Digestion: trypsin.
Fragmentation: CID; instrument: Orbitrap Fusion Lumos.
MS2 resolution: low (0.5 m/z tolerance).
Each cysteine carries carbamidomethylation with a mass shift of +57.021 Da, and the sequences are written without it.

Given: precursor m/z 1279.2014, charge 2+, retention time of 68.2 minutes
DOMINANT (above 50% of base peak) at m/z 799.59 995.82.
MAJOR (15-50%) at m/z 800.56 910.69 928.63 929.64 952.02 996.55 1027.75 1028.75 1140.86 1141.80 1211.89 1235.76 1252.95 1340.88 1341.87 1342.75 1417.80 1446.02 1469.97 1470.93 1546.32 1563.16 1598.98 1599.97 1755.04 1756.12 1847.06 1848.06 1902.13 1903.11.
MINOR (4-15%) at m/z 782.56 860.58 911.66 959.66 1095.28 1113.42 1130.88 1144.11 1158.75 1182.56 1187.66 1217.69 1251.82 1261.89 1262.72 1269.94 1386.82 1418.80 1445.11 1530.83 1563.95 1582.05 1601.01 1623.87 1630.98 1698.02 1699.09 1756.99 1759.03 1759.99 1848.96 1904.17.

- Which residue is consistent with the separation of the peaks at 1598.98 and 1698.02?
  They sit 99.04 apart, and that matches valine (V) (residue mass 99.07).

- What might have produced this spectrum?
  ALIAATDFGVEEAEIVEPINSLKK
Estimated confidence: high, 90%
Other candidates: n/a

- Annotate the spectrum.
  799.59 [y7] | 928.63 [y8] | 1027.75 [y9] | 1140.86 [y10] | 1269.94 [y11] | 1340.88 [y12] | 1469.97 [y13] | 1598.98 [y14] | 1698.02 [y15] | 1755.04 [y16] | 1902.13 [y17] | 1095.28 [y20++] | 1130.88 [y21++] | 860.58 [b9] | 959.66 [b10] | 1217.69 [b12] | 1417.80 [b14] | 1530.83 [b15] | 1759.03 [b17] | 782.56 [y7-NH3] | 1251.82 [y11-H2O] | 800.56 [y7 13C] | 929.64 [y8 13C] | 1028.75 [y9 13C] | 1141.80 [y10 13C] | 1341.87 [y12 13C] | 1418.80 [b14 13C] | 1470.93 [y13 13C] | 1699.09 [y15 13C] | 1756.12 [y16 13C] | 1759.99 [b17 13C] | 1903.11 [y17 13C]

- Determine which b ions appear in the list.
  b9, b10, b12, b14, b15 and b17.

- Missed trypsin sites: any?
  Cleavage did not occur after K23; the total is 1.

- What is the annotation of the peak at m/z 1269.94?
  The annotation at m/z 1269.94 is y11, which stands for the last 11 residues (EIVEPINSLKK), charge 1+.

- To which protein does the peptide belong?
  Glutamine amidotransferase (L860_10005, A0A9X5LS40), residues 5 to 28; number of other genes with the same peptide: 2.